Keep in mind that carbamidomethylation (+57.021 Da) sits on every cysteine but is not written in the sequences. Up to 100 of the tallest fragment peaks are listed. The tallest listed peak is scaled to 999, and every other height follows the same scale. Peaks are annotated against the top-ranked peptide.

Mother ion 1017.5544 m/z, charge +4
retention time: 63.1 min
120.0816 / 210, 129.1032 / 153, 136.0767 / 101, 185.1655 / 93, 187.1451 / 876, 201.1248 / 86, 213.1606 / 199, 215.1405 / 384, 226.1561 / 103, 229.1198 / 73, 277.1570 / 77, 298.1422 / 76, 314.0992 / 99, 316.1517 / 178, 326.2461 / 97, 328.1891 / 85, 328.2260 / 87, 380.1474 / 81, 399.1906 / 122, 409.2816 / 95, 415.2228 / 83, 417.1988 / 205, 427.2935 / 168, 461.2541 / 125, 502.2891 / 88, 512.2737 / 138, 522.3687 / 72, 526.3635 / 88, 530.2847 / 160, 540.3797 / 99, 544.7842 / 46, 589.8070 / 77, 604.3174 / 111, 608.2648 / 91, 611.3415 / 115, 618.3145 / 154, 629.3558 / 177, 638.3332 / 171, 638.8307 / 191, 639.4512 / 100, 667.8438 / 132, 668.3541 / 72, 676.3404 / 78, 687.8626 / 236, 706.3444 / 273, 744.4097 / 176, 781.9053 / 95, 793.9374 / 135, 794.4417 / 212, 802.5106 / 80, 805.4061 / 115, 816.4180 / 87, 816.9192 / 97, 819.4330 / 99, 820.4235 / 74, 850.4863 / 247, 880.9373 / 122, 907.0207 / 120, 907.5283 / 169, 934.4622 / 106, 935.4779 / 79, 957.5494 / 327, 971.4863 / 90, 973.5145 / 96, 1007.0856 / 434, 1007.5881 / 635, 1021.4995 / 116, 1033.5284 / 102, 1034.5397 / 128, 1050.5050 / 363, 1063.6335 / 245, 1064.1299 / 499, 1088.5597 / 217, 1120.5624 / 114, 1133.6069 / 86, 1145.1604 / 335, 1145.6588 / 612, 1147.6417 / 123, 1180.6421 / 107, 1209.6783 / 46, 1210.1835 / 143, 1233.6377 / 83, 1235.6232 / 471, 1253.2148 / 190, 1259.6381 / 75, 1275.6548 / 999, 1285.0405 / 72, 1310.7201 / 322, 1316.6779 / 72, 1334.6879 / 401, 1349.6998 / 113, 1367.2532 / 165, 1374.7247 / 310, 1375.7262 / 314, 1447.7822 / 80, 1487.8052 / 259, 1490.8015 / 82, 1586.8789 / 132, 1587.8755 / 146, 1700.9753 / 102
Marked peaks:
461.2541,y3
676.3404,y5
1050.5050,y8
589.8070,y9^2
1275.6548,y10
638.3332,y10^2
1374.7247,y11
687.8626,y11^2
1487.8052,y12
744.4097,y12^2
1586.8789,y13
793.9374,y13^2
850.4863,y14^2
907.0207,y15^2
957.5494,y16^2
1007.0856,y17^2
1063.6335,y18^2
1145.1604,y19^2
1209.6783,y20^2
1253.2148,y21^2
1310.7201,y22^2
1367.2532,y23^2
1285.0405,y33^3
215.1405,b2
417.1988,b4
530.2847,b5
629.3558,b6
973.5145,b9
1088.5597,b10
544.7842,b10^2
1235.6232,b11
618.3145,b11^2
1334.6879,b12
667.8438,b12^2
1447.7822,b13
781.9053,b14^2
971.4863,b17^2
129.1032,y1-18
399.1906,b4-18
512.2737,b5-18
611.3415,b6-18
1316.6779,b12-18
816.4180,b15-18^2
816.9192,b15-17^2
880.9373,b16-18^2
187.1451,a2
502.2891,a5
185.1655,int. IV-28
201.1248,int. LS
213.1606,int. IV
226.1561,int. PK
229.1198,int. DI
277.1570,int. YL
298.1422,int. LSD-18
316.1517,int. LSD
326.2461,int. LLV
328.1891,int. DIV
328.2260,int. TLL
380.1474,int. SEY
409.2816,int. VIVP
415.2228,int. SDIV
427.2935,int. LVTL
120.0816,imm F
136.0767,imm Y
638.8307,y10^2+i
794.4417,y13^2+i
907.5283,y15^2+i
1007.5881,y17^2+i
1064.1299,y18^2+i
1145.6588,y19^2+i
1375.7262,y11+i
1587.8755,y13+i
Best candidate: TLSDIVSKEDFVLDSEYLVTLLVIVPKPNYSQWQK (almost certain)
Modifications: none
Formula: C189H296N42O57
Calculated mass: 4066.1555 Da
Precursor mass error: +8.1 ppm
Bond coverage: 25 of 34
From protein: V-type proton ATPase subunit C 2 (ATP6V1C2, Q8NEY4)
Taxon: Homo sapiens
Residues the ladder does not order: T1-L2, S3-D4, S7-E9, P28-Y30, S31-Q32, W33-K35

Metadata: Sample from Homo sapiens. The protease here was trypsin. The spectra were recorded with HCD fragmentation.